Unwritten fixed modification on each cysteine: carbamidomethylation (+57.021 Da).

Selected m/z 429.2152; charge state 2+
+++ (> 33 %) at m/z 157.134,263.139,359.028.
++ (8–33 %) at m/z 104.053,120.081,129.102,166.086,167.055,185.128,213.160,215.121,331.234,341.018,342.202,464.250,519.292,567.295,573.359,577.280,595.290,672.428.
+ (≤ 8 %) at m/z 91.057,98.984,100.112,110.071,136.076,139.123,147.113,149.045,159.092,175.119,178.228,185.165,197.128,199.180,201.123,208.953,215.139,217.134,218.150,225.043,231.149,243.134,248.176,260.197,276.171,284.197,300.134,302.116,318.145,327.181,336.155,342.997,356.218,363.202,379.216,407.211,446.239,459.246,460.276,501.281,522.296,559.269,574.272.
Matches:
1. KFSTMPF 95%
PTMs: none; Chemical formula: C41H60N8O10S; Calculated monoisotopic mass: 856.4153 Da; Error: +0.6 ppm; Intensity explained: 35%; Bonds covered: 5 of 6; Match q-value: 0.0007; Source protein: Collagen alpha-1(IV) chain (COL4A1, P02462); Observed mass: 856.416 Da; Residues whose order the peaks leave open: K1-F2
Annotation:
263.14	y2
595.29	b5
120.08	imm. F
104.05	imm. M
577.28	b5-18
166.09	y1
567.30	a5
464.25	b4
318.15	internal FST-18
276.17	b2
248.18	a2
446.24	b4-18
363.20	b3
336.16	internal FST

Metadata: Organism: Homo sapiens. The peptides result from digestion with trypsin. Mass spectrometer: Orbitrap Fusion Lumos. Fragmentation method: HCD.